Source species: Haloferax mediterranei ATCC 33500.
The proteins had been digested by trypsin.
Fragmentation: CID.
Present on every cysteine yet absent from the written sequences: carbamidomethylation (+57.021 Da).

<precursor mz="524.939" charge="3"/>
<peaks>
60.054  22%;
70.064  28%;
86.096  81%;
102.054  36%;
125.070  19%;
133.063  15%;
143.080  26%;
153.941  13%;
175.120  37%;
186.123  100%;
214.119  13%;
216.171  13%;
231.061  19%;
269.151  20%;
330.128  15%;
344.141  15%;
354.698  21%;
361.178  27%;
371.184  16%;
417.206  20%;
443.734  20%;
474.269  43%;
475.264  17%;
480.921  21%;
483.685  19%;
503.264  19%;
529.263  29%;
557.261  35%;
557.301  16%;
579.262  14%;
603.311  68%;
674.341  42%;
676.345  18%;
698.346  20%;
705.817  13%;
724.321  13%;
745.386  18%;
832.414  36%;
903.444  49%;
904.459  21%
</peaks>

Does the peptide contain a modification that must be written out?
None to report.

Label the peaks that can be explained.
y1 +R	175.120
y3 +AD	361.178
y4 +L	474.269
y5 +E	603.311
y6 +A	674.341
y7 +A	745.386
y8 +S	832.414
y9 +A	903.444
b2 +NV	214.119
b5 +DDL	557.261
a2	186.123
a5	529.263
internal DD	231.061
internal VDD	330.128
immonium L/I	86.096
immonium E	102.054

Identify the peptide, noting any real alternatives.
#1 NVDDLIASAAELADR [good]